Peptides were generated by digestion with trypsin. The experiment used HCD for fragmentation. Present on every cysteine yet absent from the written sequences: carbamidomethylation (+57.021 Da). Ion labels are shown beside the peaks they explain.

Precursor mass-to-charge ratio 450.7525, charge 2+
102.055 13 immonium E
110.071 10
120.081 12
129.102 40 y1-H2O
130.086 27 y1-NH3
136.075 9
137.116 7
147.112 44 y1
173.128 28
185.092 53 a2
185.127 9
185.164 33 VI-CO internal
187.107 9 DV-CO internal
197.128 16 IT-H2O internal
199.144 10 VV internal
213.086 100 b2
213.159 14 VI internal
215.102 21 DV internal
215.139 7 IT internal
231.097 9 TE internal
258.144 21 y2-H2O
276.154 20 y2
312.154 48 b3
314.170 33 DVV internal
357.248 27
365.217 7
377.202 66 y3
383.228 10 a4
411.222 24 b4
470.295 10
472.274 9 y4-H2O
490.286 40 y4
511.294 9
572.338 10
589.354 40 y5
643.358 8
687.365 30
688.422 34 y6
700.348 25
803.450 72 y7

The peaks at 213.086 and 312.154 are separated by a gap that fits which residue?
Taking the difference yields 99.068, in agreement with valine (V), residue mass 99.068.

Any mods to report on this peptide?
Negative.

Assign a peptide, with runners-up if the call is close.
#1 PDVVITEK (confidence 99%)